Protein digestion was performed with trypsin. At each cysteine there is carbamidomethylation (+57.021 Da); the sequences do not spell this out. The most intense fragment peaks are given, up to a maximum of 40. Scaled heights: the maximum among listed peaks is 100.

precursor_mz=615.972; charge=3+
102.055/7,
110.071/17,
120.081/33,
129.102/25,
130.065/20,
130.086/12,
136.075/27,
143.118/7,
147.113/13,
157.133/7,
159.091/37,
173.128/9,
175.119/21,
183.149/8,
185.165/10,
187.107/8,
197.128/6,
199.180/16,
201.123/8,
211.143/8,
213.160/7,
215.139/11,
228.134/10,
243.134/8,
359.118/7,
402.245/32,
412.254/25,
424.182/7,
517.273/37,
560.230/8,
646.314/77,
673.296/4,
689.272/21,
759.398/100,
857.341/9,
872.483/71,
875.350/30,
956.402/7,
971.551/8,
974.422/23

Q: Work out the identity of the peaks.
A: 175.119 = y1, 402.245 = y3, 517.273 = y4, 646.314 = y5, 759.398 = y6, 872.483 = y7, 971.551 = y8, 560.230 = b5, 689.272 = b6, 875.350 = b7, 974.422 = b8, 857.341 = b7-H2O, 956.402 = b8-H2O, 185.165 = int. VI-CO, 213.160 = int. VI, 215.139 = int. LE-CO, 228.134 = int. NL, 243.134 = int. LE, 359.118 = int. NDQ(+0.98), 102.055 = Imm-E, 159.091 = Imm-W

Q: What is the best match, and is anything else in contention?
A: DSKNDQ(+0.98)WVILEDNLR
Conf.: very likely
Alternatives: DSKN(+0.98)DQWVILEDNLR (long shot)
These differ only in where the modification sits.

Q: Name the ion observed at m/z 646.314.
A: m/z 646.314 represents y5, namely the last 5 residues (EDNLR), charge 1+.

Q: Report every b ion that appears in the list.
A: b5, b6, b7 and b8.

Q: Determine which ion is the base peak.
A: Peak m/z 759.398 -> y6: the last 6 residues (LEDNLR), charge 1+.